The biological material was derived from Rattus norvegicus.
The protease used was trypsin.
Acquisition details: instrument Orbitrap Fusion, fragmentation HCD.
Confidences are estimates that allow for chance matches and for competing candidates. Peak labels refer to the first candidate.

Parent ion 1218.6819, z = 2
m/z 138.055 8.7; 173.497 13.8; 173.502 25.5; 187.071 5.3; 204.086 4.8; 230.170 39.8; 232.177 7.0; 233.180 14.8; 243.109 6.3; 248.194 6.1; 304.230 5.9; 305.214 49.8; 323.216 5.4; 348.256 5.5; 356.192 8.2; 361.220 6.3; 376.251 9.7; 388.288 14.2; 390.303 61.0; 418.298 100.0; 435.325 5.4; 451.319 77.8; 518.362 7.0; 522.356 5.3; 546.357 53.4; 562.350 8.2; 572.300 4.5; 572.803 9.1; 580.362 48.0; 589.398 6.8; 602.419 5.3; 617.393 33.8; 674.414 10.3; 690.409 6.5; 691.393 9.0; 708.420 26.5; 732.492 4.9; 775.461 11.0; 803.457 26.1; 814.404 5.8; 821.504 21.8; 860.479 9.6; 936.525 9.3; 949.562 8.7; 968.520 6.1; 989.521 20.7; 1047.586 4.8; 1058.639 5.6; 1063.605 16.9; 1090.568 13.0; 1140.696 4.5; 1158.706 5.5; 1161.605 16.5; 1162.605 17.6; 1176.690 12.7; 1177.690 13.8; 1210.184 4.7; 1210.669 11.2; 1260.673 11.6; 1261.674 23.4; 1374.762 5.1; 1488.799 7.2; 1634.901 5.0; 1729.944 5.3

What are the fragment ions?
451.319 is y(1); 580.362 is y(2); 708.420 is y(3); 821.504 is y(4); 949.562 is y(5); 1063.605 is y(6); 1176.690 is y(7); 418.298 is b(1); 546.357 is b(2); 617.393 is b(3); 674.414 is b(4); 803.457 is b(5); 860.479 is b(6); 989.521 is b(7); 1090.568 is b(8); 1161.605 is b(9); 1260.673 is b(10); 562.350 is y(2)-H2O; 690.409 is y(3)-H2O; 691.393 is y(3)-NH3; 390.303 is a(1); 518.362 is a(2); 589.398 is a(3); 775.461 is a(5); 187.071 is internal-GE; 243.109 is internal-NQ; 356.192 is internal-LNQ; 305.214 is intact tag; 1162.605 is b(9) 13C; 1177.690 is y(7) 13C

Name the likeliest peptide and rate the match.
1. [TMTpro]-IQAGEGETAVLNQLQEK[TMTpro] | 0.99

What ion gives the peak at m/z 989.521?
The ion b(7) gives the peak at m/z 989.521; it corresponds to the first 7 residues (IQAGEGE), charge 1+.